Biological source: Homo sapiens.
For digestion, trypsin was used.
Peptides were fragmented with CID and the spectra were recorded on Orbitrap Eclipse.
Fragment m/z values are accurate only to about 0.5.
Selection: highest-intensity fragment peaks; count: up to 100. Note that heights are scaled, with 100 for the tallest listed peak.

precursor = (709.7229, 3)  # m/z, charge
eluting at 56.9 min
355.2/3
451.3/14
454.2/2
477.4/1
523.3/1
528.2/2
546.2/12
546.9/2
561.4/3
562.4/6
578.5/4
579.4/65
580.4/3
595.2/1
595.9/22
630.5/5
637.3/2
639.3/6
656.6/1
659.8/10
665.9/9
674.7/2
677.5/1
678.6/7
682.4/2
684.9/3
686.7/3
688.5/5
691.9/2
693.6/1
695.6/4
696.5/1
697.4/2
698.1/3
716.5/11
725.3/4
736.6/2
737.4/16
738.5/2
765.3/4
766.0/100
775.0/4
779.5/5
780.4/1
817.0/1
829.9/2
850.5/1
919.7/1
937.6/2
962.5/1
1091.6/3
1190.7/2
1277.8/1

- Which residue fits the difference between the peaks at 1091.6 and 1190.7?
  Subtraction gives 99.1, which matches the residue mass of valine (V) (99.1).

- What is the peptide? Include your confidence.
  (tmtpro)-GDPYPQEVSATVQK(tmtpro)
Confidence: secure, 99%

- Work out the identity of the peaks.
  y_1 451.3; b_2 477.4; b_7(2+) 546.2; y_2-18 561.4; y_2-17 562.4; y_2 579.4; y_2+i 580.4; b_8(2+) 595.9; b_9-18(2+) 630.5; b_10-18(2+) 665.9; y_3 678.6; b_11-18(2+) 716.5; b_11(2+) 725.3; b_4 737.4; b_4+i 738.5; b_12-18(2+) 766.0; b_12(2+) 775.0; y_4 779.5; y_4+i 780.4; b_6 962.5; b_7 1091.6; b_8 1190.7

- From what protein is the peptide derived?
  Ferrochelatase, mitochondrial (FECH, P22830), residues 273 to 286.

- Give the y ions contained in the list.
  y1, y2, y3 and y4.

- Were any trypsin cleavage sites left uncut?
  No site was missed.

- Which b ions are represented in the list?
  b2, b4, b6, b7, b8, b11 and b12.